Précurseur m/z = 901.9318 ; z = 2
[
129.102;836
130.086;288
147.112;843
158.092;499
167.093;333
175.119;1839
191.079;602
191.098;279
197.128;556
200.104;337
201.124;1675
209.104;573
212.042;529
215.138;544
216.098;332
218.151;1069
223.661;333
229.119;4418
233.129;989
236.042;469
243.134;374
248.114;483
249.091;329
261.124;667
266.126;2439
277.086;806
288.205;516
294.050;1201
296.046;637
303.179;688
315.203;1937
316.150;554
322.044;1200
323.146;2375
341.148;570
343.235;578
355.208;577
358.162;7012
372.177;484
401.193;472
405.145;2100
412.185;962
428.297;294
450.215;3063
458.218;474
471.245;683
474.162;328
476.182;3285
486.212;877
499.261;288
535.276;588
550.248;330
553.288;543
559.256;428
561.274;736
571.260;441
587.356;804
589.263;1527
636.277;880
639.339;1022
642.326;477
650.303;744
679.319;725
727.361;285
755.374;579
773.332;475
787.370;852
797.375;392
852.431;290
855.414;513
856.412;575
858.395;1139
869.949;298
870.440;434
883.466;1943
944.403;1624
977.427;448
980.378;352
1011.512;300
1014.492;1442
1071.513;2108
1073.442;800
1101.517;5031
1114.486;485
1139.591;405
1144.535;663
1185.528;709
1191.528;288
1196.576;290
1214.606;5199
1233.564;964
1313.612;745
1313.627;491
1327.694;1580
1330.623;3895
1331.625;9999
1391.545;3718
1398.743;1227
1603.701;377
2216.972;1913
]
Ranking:
* M(ox)EQAIISGVAHDTSEAK 0.99
Mods: oxidation on M1 | Molecular formula: C74H123N21O29S | Calculated mass: 1801.8516 Da | Precursor mass error: -1.4 ppm | Intensity explained: 30% | Protein: Aspartokinase (ask1, A0ABY3Z3I3) | Observed mass: 1801.849 Da | Cleavage: one end was not made by the enzyme
Identified fragments: 1214.606 = y(12); 1101.517 = y(11); 476.182 = b(4); 405.145 = b(3); 201.124 = y(2)-NH3; 1327.694 = y(13); 589.263 = b(5); 1014.492 = y(10); 1398.743 = y(14); 858.395 = y(8); 218.151 = y(2); 412.185 = b(4)-CH4SO; 787.370 = y(7); 147.112 = y(1); 129.102 = y(1)-H2O; 277.086 = b(2); 650.303 = y(6); 561.274 = a(5); 535.276 = y(5); 755.374 = y(15)-NH3^2+; 341.148 = b(3)-CH4SO; 571.260 = b(5)-H2O; 249.091 = a(2); 1196.576 = y(12)-H2O; 130.086 = y(1)-NH3

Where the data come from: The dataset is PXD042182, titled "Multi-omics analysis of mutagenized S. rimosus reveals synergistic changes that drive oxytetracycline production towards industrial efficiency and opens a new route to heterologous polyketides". Organism of origin: Streptomyces rimosus subsp. rimosus. Digestion enzyme: trypsin. The instrument used was Q Exactive HF. Peaks come from MaxQuant's processed lists, in which most multiply charged fragments are given as 1+.